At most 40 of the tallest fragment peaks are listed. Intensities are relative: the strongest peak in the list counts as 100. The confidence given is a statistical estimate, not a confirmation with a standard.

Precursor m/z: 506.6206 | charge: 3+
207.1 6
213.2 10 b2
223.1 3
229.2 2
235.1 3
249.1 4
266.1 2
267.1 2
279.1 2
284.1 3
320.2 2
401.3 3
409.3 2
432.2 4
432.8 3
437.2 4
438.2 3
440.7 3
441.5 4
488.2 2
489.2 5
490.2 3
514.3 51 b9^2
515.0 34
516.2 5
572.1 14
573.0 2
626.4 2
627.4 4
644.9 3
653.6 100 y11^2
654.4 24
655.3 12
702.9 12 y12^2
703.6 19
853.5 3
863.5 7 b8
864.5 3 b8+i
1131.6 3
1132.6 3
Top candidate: LVVVKNLPYADMR
Reliability: moderate
Observed mass: 1516.840 Da

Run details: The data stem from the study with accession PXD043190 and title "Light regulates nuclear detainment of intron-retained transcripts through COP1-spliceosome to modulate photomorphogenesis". The sample was taken from Arabidopsis thaliana. Recorded for this sample: genotype: DCS6 overexpression (YFP tag); treatment: immunoprecipitation bait DCS6 (YFP tag). Digestion of the proteins employed trypsin. Mass spectrometer Orbitrap Fusion, fragmentation HCD. MS2 resolution: low (0.5 m/z tolerance).